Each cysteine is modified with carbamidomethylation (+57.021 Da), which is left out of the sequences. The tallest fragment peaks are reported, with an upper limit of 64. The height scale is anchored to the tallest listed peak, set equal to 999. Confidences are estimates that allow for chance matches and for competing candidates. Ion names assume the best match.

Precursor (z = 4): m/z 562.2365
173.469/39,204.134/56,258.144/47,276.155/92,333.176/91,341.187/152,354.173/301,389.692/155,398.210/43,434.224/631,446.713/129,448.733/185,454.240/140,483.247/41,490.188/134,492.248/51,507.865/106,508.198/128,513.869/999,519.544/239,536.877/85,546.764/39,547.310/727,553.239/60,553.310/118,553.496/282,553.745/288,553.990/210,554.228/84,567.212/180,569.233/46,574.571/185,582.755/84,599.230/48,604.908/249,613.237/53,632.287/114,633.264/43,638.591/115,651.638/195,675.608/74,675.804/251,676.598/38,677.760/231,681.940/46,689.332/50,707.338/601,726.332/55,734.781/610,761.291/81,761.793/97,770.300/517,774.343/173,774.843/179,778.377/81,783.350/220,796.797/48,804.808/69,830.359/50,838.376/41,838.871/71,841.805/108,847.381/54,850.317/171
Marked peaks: {"y2": 204.134, "y3": 333.176, "y6++": 354.173, "y7++": 389.692, "y4": 434.224, "y8++": 446.713, "b14+++": 490.188, "b15+++": 513.869, "y5": 547.310, "b16+++": 567.212, "b6": 569.233, "b17+++": 604.908, "b12++": 613.237, "b18+++": 638.591, "b13++": 677.760, "y6-H2O": 689.332, "y6": 707.338, "b14++": 734.781, "b15-H2O++": 761.291, "b15-NH3++": 761.793, "b15++": 770.300, "y7": 778.377, "b16-NH3++": 841.805, "b16++": 850.317}
Peptide call: GHETSGN(deam)TDHSTENACLTEGK
ID confidence: moderate
Observed mass: 2244.917 Da

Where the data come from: The analysed material came from Mus musculus. Sample details: run type: fraction series; strain: C57BL/6; material: hippocampus; extract: synaptosome fraction; treatment: DSSO cross-linking; fraction: SCX fraction 17. The digesting enzyme was trypsin. Spectra were recorded on LTQ Orbitrap Elite using CID fragmentation.